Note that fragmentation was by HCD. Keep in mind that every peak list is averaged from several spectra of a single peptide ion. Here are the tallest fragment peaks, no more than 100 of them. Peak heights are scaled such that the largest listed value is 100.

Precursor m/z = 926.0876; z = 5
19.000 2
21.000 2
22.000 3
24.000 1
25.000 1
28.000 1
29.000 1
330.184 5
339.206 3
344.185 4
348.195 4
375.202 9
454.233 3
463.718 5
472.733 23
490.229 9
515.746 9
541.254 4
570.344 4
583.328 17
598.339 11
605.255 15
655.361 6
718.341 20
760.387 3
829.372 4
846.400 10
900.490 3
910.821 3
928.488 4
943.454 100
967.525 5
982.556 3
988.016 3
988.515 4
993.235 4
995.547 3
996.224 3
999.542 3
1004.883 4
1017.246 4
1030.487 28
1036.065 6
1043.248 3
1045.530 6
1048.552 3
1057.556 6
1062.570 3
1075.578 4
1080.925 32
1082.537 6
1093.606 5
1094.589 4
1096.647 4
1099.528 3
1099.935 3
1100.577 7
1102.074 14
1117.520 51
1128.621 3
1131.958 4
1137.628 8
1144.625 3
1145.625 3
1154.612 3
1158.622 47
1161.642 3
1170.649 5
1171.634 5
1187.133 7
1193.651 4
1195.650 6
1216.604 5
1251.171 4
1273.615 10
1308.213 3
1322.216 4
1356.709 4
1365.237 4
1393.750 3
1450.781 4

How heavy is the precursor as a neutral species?
4625.402 Da. Working: subtract the proton mass 1.00728 from the m/z, then multiply by 5.

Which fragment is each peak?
[(375.202, "y3"), (490.229, "y4"), (605.255, "y5"), (718.341, "y6"), (846.400, "y7"), (943.454, "y8"), (1030.487, "y9"), (515.746, "y9²⁺"), (1117.520, "y10"), (1216.604, "y11"), (1273.615, "y12"), (348.195, "b3"), (598.339, "b5"), (655.361, "b6"), (1057.556, "b10"), (1170.649, "b11"), (1356.709, "b13"), (760.387, "b14²⁺"), (988.016, "b18²⁺"), (1045.530, "b19²⁺"), (1102.074, "b20²⁺"), (1158.622, "b21²⁺"), (1187.133, "b22²⁺"), (1251.171, "b23²⁺"), (1365.237, "b25²⁺"), (1393.750, "b26²⁺"), (1004.883, "b28³⁺"), (1080.925, "b30³⁺"), (1137.628, "b32³⁺"), (829.372, "y7-NH3"), (463.718, "y8-NH3²⁺"), (330.184, "b3-H2O"), (570.344, "a5"), (339.206, "internal PQL"), (454.233, "internal PQLD"), (988.515, "b18²⁺ 13C"), (1171.634, "b11 13C")]

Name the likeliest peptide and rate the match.
FSIIHGPFSALGEYVAERDLIGKIDGILLDLGVSSPQLDDAER
Chance of being right: 99%